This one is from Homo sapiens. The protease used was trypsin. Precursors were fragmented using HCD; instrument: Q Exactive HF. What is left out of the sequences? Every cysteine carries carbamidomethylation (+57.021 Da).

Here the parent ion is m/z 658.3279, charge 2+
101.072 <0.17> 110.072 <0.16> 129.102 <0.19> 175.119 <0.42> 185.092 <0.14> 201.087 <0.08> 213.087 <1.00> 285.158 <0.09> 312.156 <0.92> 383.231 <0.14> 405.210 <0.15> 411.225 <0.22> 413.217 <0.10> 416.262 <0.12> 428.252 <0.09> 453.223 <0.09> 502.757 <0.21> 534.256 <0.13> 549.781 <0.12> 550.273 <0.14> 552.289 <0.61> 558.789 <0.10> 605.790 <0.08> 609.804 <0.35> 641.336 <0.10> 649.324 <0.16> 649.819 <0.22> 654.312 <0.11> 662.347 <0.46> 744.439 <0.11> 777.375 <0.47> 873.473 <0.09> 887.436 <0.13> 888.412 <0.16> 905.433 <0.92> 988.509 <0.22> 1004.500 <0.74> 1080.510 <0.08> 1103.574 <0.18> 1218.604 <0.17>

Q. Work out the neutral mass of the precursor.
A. The value is 1314.641 Da, the product of (m/z − 1.00728) and 2.

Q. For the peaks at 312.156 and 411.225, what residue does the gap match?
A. The difference is 99.069, which corresponds to valine (V), residue mass 99.068.

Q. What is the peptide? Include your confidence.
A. PDVVQDKETER
Estimated confidence: almost certain, 99%

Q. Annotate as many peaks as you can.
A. imm(Q) at 101.07; y1 at 175.12; a2 at 185.09; b2 at 213.09; b3 at 312.16; a4 at 383.23; y3 at 405.21; b4 at 411.23; y7++ at 453.22; y8++ at 502.76; y4 at 534.26; y9++ at 552.29; y10++ at 609.80; parent-H2O++ at 649.32; parent-NH3++ at 649.82; b6 at 654.31; y5 at 662.35; y6 at 777.38; y7-NH3 at 888.41; y7 at 905.43; y8 at 1004.50; y9 at 1103.57; y10 at 1218.60

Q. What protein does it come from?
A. RRP15-like protein (RRP15, Q9Y3B9), residues 150 to 160.

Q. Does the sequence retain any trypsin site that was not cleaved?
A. n = 1; after K7.

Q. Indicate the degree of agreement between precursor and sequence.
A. m/z calculated: 658.3281. Resulting error: -0.2 ppm.